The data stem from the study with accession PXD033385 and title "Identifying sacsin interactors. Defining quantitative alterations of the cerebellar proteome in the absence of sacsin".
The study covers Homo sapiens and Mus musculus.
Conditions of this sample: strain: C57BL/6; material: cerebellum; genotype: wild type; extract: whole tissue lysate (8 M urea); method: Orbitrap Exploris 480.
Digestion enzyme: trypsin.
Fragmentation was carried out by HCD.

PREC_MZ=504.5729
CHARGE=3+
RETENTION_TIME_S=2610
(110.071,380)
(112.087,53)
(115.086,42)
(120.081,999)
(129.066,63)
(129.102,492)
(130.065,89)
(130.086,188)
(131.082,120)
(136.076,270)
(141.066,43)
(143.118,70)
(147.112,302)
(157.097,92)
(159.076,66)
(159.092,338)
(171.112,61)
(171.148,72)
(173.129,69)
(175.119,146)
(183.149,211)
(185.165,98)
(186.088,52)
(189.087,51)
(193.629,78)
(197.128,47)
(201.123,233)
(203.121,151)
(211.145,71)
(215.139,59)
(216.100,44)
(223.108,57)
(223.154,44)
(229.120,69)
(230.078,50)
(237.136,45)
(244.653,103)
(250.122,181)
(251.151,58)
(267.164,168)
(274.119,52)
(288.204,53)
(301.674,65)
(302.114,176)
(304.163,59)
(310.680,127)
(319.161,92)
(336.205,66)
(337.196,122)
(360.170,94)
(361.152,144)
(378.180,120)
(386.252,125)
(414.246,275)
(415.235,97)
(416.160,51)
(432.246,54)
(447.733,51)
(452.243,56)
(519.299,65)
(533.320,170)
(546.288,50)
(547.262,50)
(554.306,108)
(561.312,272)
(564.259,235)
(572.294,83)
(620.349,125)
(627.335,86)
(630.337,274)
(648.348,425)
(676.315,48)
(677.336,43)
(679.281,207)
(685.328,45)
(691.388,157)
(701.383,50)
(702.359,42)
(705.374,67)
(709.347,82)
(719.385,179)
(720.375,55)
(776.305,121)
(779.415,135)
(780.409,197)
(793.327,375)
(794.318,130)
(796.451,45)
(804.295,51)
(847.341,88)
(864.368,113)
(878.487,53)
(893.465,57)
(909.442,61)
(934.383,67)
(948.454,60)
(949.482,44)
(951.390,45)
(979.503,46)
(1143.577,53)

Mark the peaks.
y1 at 147.112; y2 at 250.122; y3 at 378.180; y4 at 564.259; y5 at 679.281; y6 at 793.327; y7 at 864.368; y8 at 951.390; b4 at 414.246; b5 at 561.312; b6 at 648.348; b7 at 719.385; b9 at 948.454; y1-H2O at 129.102; y1-NH3 at 130.086; y3-H2O at 360.170; y3-NH3 at 361.152; y4-NH3++ at 274.119; y6-NH3 at 776.305; y7-NH3 at 847.341; y8-NH3 at 934.383; b6-H2O at 630.337; b7-H2O at 701.383; b7-NH3 at 702.359; a4 at 386.252; a5 at 533.320; a6 at 620.349; a7 at 691.388; int. SA-CO at 131.082; int. SA-H2O at 141.066; int. GL-CO at 143.118; int. SA at 159.076; int. GL at 171.112; int. AN at 186.088; int. ND at 230.078; int. DW at 302.114; int. NDW at 416.160; imm R-NH3 at 112.087; imm F at 120.081; imm W at 159.092

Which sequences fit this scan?
SRGLFSANDWQCK 99%

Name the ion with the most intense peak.
What appears at m/z 120.081 is imm F, namely the immonium ion of phenylalanine.

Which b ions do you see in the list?
b4, b5, b6, b7 and b9.

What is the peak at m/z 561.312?
Identity of m/z 561.312: b5 - the first 5 residues (SRGLF), charge 1+.